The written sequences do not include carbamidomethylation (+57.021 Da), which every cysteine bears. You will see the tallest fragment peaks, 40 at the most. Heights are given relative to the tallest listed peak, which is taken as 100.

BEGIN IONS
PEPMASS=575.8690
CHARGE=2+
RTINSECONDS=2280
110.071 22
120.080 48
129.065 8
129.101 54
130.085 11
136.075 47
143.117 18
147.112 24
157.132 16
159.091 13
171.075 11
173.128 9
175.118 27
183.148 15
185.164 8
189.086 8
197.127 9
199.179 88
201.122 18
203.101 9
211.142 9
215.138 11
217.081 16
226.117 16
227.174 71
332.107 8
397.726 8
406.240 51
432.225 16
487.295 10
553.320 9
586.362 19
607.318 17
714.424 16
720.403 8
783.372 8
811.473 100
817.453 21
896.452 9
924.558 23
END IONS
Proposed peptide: LILPQVQAIR 99%
Modified residues: none; Elemental formula: C53H95N15O13; Calculated mass: 1149.7234 Da; Precursor error: +0.1 ppm; Measured neutral mass: 1149.723 Da; Order not shown by the fragments: Q7-I9
What each peak is: y(7) 811.473 | a(2) 199.179 | b(2) 227.174 | y(7)^2 406.240 | y(1) 175.118 | y(8) 924.558 | y(5) 586.362 | internal PQ 226.117 | y(6) 714.424 | internal LP-CO 183.148 | y(4) 487.295 | internal LP 211.142 | y(7)-NH3^2 397.726

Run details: Conditions of this sample: organism: human gut metagenome; material: feces (ex vivo cultured gut microbiota). The enzyme used for digestion was trypsin. The instrument was Orbitrap Exploris 480, and the fragmentation method was HCD.